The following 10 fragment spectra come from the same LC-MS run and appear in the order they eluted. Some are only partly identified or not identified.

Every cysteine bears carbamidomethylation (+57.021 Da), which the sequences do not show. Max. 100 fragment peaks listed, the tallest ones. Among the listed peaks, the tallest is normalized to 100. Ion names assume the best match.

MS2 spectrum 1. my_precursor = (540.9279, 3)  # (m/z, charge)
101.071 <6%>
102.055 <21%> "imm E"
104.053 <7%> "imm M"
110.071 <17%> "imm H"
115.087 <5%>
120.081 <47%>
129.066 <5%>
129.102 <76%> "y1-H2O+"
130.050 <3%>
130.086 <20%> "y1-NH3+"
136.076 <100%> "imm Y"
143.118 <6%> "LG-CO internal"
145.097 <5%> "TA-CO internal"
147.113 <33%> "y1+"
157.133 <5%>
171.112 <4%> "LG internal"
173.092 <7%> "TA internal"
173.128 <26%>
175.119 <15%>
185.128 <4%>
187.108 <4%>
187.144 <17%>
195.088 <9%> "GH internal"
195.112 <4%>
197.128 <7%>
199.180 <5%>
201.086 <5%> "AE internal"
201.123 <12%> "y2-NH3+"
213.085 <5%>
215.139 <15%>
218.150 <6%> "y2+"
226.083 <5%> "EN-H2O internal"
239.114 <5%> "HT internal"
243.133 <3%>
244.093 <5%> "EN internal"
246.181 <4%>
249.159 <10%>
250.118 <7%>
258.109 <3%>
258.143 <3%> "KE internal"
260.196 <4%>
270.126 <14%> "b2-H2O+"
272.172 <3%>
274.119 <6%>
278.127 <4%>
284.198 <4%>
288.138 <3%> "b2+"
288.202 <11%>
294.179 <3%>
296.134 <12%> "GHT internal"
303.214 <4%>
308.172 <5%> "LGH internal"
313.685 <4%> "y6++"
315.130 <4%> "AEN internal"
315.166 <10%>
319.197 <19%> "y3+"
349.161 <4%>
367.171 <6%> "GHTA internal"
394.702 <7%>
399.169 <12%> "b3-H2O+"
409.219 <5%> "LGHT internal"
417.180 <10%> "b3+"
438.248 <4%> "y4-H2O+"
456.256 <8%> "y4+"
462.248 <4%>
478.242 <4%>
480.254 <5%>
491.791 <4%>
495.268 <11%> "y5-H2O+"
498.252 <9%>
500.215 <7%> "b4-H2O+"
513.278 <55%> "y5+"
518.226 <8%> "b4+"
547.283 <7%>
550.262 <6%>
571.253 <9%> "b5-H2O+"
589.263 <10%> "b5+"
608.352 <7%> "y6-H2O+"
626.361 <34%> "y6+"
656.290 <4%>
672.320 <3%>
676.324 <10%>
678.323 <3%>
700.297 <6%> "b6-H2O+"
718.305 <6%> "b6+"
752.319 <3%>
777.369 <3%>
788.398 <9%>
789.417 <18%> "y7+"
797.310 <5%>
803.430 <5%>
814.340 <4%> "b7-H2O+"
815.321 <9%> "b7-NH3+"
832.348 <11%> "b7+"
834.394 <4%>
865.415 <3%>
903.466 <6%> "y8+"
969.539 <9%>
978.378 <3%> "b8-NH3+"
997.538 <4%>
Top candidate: [+27.9949]-MKETAENYLGHTAK, 85%; none of these, 15%
Explained intensity: 64% | Cleavages seen: 12 of 13 | Taxon: Homo sapiens

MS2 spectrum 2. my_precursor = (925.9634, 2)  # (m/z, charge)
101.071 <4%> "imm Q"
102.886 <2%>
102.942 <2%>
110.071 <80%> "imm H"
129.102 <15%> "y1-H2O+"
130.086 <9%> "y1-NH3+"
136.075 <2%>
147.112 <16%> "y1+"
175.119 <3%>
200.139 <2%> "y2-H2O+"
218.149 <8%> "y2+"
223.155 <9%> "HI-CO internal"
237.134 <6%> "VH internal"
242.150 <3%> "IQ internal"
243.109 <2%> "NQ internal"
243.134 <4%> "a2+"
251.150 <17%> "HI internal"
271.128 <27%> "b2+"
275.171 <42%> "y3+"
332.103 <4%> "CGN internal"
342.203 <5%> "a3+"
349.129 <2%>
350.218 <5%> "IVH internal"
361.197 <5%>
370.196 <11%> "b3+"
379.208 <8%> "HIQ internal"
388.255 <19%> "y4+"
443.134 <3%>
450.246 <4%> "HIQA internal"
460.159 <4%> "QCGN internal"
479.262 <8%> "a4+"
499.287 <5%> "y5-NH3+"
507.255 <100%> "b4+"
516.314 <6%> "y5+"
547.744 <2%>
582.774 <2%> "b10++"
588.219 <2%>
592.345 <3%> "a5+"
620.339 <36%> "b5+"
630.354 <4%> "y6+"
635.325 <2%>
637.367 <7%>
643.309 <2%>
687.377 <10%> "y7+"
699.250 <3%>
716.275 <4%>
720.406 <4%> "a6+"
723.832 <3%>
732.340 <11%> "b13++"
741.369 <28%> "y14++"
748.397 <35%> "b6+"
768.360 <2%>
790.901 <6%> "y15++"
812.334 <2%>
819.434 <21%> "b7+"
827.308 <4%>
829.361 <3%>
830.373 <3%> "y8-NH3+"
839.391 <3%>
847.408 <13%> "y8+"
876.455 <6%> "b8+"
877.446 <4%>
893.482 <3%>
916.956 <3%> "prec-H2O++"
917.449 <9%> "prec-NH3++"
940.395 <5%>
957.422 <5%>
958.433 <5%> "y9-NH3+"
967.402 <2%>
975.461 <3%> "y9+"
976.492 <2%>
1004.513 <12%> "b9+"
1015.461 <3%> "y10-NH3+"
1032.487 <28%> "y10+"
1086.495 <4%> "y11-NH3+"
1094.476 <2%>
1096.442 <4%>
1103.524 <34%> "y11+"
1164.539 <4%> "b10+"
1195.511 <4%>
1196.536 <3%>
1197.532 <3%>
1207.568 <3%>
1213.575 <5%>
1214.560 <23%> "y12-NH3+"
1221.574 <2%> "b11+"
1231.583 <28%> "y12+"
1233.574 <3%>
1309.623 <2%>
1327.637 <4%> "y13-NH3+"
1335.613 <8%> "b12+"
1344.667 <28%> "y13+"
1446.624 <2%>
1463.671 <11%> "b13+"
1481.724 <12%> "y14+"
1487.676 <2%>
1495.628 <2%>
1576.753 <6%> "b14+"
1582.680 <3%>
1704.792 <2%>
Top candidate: [+27.9949]-EIVHIQAGQCGNQIGAK, 45%; [+27.9949]-EIVHLQAGQCGNQIGAK, 45%
Mass alone cannot separate the I and L versions.

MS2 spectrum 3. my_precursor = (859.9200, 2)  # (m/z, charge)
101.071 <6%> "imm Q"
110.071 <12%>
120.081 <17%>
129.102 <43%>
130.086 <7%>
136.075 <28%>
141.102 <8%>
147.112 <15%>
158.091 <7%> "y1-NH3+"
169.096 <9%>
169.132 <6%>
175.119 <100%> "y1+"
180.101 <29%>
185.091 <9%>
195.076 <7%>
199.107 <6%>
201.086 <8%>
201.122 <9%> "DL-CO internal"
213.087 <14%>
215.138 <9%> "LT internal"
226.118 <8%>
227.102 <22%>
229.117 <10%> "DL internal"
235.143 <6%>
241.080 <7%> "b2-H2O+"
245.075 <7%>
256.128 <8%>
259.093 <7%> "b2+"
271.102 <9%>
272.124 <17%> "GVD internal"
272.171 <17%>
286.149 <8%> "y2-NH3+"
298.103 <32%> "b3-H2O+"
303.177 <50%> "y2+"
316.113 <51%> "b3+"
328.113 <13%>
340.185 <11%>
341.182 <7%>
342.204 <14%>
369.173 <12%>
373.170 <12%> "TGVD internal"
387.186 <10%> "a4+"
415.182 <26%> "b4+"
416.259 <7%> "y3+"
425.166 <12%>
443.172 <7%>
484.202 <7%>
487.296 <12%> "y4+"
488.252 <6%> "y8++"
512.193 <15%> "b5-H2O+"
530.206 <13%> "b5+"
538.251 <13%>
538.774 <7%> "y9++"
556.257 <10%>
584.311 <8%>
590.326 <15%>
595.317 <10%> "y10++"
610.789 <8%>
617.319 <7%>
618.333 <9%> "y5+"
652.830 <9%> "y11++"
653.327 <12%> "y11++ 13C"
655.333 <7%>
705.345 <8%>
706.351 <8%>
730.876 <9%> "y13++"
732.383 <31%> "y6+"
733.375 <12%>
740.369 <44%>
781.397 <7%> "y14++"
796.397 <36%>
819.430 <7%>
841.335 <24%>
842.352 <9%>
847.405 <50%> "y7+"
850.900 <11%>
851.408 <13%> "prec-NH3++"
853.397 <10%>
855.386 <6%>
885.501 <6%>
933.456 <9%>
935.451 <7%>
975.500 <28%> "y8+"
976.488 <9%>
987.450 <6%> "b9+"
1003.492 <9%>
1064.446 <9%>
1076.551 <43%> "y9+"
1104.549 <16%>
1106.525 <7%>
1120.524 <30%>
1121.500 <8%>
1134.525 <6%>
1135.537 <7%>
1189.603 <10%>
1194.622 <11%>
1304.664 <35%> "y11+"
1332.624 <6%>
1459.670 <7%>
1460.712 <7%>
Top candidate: [+27.9949]-ETGVDLTKDNMALQR, 90%
Explained intensity: 47% | Cleavages seen: 14 of 14 | Taxon: Homo sapiens

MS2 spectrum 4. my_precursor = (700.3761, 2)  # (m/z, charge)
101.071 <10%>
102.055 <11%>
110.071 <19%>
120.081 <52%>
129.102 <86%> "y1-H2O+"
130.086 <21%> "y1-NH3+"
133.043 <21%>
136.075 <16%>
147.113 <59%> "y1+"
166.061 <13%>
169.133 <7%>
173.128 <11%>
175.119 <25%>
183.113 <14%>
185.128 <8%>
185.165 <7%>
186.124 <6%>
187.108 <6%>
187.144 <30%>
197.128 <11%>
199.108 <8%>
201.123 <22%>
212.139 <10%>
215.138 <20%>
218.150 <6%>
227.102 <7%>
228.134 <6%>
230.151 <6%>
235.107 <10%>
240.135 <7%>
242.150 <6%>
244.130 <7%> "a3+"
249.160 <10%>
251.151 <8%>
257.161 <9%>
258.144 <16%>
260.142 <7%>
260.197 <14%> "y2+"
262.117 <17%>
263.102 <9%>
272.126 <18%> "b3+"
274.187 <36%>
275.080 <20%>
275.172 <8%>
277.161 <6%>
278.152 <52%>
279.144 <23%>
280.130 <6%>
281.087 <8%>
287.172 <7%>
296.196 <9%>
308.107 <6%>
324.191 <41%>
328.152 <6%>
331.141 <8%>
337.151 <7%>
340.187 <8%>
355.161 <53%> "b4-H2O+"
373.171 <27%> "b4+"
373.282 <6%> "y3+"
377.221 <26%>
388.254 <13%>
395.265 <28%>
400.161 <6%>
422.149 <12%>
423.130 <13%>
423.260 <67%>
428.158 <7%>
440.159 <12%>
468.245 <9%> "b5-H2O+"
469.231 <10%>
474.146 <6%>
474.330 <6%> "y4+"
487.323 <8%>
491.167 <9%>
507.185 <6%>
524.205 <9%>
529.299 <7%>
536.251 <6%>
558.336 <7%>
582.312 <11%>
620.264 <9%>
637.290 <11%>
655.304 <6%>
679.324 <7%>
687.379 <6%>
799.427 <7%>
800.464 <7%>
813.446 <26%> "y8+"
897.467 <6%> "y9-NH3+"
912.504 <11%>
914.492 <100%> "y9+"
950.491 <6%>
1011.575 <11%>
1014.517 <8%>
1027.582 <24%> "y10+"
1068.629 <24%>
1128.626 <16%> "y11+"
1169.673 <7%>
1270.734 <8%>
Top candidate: GDVTITND[-18.0106]GATILK, 80%; none of these, 20%

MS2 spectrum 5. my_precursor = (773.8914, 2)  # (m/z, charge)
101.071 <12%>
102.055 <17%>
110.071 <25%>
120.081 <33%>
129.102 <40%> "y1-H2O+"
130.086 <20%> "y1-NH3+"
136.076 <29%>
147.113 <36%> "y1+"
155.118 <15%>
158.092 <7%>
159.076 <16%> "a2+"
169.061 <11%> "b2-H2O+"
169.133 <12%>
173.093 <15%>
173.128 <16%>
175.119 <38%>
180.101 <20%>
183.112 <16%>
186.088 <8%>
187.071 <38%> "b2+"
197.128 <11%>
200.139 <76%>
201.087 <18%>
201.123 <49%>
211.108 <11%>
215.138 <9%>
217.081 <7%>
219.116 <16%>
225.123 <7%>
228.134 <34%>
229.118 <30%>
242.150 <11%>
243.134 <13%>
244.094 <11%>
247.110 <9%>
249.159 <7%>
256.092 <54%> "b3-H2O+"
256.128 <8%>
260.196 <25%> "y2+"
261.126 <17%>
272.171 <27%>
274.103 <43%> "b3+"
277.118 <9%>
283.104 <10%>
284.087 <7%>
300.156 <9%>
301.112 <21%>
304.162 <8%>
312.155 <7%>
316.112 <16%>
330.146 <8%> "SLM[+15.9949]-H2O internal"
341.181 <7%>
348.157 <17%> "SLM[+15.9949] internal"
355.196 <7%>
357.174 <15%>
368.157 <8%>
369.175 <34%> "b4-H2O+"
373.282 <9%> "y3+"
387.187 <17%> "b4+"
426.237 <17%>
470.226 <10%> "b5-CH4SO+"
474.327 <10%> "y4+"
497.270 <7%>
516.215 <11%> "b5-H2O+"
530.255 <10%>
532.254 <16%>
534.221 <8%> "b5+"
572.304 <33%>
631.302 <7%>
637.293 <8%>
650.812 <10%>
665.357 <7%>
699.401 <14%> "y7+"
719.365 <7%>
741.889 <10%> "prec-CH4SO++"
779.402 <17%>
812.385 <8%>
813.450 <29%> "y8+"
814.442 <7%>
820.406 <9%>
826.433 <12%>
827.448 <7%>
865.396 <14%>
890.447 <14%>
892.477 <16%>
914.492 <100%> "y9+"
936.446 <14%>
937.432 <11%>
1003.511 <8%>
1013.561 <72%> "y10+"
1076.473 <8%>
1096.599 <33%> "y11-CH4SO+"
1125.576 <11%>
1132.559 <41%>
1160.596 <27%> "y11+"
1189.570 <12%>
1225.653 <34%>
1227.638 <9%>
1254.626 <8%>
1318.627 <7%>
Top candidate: DASLM[+15.9949]VTND[-18.0106]GATILK, 85%; none of these, 15%
Explained intensity: 38% | Cleavages seen: 11 of 14 | Taxon: Homo sapiens

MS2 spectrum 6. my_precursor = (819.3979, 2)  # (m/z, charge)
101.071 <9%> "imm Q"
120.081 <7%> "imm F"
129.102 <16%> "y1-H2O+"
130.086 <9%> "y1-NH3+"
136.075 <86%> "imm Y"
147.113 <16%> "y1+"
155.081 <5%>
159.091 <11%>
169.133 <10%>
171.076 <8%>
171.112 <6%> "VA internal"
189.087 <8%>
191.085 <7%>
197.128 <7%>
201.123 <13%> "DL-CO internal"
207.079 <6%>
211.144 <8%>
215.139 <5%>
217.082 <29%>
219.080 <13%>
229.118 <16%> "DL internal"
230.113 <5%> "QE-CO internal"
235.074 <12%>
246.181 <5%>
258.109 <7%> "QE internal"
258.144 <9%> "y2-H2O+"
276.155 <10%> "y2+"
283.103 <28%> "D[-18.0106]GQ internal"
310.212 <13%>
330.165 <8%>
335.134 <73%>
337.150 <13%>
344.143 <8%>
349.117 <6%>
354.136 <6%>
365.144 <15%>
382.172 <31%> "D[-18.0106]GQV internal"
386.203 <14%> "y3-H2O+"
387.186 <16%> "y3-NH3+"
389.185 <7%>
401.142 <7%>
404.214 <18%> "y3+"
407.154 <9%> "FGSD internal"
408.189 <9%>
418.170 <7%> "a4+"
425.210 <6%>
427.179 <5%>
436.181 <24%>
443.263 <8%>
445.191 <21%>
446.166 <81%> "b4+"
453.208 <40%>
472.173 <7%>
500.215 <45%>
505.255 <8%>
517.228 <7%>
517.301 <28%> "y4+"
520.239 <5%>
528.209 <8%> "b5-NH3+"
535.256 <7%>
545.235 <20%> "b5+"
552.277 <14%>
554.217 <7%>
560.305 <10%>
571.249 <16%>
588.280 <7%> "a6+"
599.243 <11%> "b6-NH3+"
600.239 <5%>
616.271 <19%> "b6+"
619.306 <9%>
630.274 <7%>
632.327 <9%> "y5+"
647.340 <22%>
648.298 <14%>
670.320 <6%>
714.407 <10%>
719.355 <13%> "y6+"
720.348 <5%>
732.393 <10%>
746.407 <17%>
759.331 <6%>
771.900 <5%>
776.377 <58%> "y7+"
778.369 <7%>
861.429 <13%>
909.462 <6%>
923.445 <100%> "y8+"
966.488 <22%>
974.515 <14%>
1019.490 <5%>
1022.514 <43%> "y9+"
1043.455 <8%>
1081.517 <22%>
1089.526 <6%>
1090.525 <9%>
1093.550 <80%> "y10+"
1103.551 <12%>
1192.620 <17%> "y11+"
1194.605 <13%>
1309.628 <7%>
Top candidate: YD[-18.0106]GQVAVFGSDLQEK, 85%; none of these, 15%
Explained intensity: 51% | Cleavages seen: 11 of 14 | Taxon: Homo sapiens

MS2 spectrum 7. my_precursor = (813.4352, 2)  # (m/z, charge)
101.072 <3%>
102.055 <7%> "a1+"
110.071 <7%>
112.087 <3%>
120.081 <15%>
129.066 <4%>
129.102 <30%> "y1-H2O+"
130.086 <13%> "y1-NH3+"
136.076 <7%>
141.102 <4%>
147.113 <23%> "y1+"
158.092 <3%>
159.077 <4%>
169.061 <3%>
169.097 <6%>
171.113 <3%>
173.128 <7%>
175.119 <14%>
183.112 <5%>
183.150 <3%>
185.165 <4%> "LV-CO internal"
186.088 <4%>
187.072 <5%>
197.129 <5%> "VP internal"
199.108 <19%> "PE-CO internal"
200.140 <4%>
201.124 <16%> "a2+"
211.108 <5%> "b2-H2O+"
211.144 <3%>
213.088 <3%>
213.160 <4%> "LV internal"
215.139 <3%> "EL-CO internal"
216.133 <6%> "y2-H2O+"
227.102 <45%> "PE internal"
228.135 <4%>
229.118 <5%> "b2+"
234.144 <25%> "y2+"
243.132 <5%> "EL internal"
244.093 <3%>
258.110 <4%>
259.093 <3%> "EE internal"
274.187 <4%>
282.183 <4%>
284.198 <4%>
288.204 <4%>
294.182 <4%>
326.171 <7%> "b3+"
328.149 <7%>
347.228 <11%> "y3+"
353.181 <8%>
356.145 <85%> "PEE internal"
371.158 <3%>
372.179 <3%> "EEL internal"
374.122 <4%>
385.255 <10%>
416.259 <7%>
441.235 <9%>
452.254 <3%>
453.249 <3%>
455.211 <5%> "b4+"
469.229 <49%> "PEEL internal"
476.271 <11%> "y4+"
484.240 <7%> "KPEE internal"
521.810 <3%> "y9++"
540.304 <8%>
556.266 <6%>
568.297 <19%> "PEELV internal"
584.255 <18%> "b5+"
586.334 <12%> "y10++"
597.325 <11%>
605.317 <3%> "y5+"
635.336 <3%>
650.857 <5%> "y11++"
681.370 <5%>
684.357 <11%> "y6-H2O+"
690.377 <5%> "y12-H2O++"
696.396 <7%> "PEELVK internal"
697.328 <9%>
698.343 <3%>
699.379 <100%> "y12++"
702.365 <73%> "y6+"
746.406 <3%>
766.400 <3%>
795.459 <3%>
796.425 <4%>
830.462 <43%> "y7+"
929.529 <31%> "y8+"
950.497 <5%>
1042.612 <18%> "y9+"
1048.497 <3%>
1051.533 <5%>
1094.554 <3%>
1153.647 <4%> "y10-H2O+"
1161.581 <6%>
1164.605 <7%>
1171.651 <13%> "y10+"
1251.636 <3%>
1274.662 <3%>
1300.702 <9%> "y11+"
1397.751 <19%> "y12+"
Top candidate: [+27.9949]-TVPEELVKPEELSK, 90%
Explained intensity: 74% | Cleavages seen: 12 of 13 | Taxon: Homo sapiens

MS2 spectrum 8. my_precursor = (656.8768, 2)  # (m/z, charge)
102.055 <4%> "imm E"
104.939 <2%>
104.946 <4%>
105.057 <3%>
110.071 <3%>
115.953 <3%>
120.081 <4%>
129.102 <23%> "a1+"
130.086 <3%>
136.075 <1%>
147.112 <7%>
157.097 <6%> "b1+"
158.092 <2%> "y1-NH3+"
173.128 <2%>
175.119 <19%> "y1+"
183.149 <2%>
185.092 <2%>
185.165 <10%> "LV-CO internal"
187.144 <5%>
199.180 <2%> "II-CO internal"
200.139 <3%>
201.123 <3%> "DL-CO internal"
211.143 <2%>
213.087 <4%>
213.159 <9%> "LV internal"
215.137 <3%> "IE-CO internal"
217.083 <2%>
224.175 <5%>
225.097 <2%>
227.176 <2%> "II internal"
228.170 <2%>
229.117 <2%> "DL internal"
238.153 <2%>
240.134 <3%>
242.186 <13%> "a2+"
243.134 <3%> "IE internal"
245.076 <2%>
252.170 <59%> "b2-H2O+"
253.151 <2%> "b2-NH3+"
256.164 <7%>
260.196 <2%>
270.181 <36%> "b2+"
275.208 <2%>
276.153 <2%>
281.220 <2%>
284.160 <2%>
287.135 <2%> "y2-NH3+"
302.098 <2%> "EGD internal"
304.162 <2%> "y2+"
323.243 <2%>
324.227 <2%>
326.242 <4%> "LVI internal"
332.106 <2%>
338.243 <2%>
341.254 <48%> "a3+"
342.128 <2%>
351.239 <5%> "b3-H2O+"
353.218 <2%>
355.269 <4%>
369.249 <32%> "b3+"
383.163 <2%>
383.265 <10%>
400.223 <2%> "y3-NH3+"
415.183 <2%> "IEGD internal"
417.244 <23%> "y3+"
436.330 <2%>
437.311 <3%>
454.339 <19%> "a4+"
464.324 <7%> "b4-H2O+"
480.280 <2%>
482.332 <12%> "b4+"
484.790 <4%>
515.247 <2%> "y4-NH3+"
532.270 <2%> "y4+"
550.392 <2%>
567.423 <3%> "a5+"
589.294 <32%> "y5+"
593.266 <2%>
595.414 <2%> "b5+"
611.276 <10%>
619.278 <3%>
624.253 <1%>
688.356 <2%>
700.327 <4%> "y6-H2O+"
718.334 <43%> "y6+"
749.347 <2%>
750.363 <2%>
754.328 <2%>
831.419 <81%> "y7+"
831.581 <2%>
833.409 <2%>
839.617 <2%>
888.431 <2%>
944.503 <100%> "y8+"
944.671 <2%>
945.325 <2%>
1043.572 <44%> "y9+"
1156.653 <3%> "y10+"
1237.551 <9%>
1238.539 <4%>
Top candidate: [+27.9949]-KLVIIEGDLER, 45%; K[+27.9949]LVIIEGDLER, 40%
The peaks do not settle the modification site.
Taxon: Homo sapiens

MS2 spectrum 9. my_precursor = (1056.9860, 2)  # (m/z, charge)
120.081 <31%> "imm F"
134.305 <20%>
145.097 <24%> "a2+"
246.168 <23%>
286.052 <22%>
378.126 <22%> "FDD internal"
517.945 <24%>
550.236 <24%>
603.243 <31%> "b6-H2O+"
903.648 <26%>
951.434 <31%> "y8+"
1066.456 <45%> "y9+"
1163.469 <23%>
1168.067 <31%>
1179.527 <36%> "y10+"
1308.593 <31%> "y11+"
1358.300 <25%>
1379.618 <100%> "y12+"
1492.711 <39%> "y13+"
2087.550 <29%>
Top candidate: TAFDDAIAELDTLNED[-18.0106]SYK, 20%; TAFDDAIAELDTLNE[-18.0106]DSYK, 5%; TAFDDAIAELDT[-18.0106]LNEDSYK, 5%; TAFDDAIAELDTLNEDS[-18.0106]YK, 5%; none of these, 65%
The peaks do not settle the modification site.

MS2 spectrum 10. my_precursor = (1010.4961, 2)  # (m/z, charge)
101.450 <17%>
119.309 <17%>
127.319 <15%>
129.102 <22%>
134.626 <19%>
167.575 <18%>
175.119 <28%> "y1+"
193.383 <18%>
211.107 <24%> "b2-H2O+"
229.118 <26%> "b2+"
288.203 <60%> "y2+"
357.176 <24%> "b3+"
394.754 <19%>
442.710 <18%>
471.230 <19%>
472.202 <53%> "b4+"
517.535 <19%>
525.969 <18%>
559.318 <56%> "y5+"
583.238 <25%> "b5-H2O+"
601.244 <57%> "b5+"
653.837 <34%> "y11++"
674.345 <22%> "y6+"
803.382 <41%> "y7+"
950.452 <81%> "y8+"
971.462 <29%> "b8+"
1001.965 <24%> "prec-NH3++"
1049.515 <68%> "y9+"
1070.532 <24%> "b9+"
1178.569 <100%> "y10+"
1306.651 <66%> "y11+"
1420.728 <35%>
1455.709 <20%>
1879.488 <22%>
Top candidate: [+27.9949]-VTQDELKEVFEDAAEIR, 90%
Explained intensity: 74% | Cleavages seen: 13 of 16 | Taxon: Homo sapiens

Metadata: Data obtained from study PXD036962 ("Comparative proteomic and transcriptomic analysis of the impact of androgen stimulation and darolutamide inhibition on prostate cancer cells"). The sample originates from Homo sapiens. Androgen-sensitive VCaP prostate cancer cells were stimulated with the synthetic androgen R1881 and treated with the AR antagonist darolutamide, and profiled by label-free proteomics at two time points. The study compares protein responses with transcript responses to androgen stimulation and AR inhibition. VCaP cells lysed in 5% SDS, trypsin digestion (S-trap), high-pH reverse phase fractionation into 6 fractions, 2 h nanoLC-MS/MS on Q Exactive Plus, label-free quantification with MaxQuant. Sample details: strain: VCaP; material: prostate cancer cell line. Cleaved with trypsin. Peptides were fragmented with HCD and the spectra were recorded on Q Exactive Plus.